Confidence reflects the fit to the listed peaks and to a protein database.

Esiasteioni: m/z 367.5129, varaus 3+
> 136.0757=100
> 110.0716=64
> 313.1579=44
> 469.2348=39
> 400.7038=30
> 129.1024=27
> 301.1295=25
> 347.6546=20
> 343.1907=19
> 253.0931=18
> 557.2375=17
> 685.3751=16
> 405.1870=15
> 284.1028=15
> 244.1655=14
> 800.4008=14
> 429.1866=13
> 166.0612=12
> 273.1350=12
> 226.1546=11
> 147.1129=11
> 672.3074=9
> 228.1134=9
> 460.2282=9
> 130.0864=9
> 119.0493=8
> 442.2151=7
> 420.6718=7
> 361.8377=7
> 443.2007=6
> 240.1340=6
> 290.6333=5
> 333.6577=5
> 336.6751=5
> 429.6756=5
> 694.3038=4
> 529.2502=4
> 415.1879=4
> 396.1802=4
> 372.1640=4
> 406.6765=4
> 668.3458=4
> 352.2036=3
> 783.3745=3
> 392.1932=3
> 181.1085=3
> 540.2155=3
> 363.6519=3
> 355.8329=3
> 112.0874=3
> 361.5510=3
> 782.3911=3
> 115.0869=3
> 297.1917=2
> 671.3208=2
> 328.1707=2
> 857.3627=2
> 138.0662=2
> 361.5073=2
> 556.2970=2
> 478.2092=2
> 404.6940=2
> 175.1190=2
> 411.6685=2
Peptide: YHDGNRNPK - firm, 99%
Modified residues: none; Cleavages seen: 6 of 8; Organism: Homo sapiens
Annotation: 110.0716 immonium H, 112.0874 immonium R-NH3, 129.1024 y1-H2O, 130.0864 y1-NH3, 136.0757 immonium Y, 147.1129 y1, 226.1546 y2-H2O, 244.1655 y2, 253.0931 HD internal, 273.1350 a2, 301.1295 b2, 313.1579 y8^3, 328.1707 GNR internal, 343.1907 y6^2, 361.5073 precursor-H2O^3, 361.8377 precursor-NH3^3, 363.6519 b6-NH3^2, 372.1640 b6^2, 392.1932 y7-NH3^2, 400.7038 y7^2, 420.6718 b7-NH3^2, 429.1866 b7^2, 442.2151 GNRN internal, 443.2007 DGNR internal, 460.2282 y8-H2O^2, 469.2348 y8^2, 668.3458 y6-NH3, 685.3751 y6, 782.3911 y7-H2O, 783.3745 y7-NH3, 800.4008 y7, 857.3627 b7

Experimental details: Sample: Homo sapiens. Sample conditions: material: cell line; strain: KURAMOCHI. Proteins were cut into peptides with trypsin. For these spectra the fragmentation method was HCD.